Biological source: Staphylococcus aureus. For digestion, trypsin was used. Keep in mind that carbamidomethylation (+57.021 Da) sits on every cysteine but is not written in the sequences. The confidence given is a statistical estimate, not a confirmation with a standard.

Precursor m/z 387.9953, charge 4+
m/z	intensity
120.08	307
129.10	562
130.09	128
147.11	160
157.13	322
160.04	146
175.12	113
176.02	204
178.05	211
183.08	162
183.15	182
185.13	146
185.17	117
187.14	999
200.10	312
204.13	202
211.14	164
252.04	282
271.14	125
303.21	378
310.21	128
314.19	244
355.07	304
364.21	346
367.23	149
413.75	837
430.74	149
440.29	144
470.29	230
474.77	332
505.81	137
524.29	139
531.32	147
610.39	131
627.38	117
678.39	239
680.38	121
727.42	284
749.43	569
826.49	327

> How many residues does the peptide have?
15 residues long.

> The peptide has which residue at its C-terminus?
Lysine, written K.

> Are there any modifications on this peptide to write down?
No modification to report.

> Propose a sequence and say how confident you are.
TKPIVAIVGRPNVGK
Match probability: 99%

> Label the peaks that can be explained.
[(147.11, "y1"), (204.13, "y2"), (727.42, "y7"), (364.21, "y7 2+"), (826.49, "y8"), (413.75, "y8 2+"), (470.29, "y9 2+"), (505.81, "y10 2+"), (440.29, "b4"), (610.39, "b6"), (129.10, "y1-H2O"), (130.09, "y1-NH3"), (271.14, "int(NVG)"), (310.21, "int(PIV)")]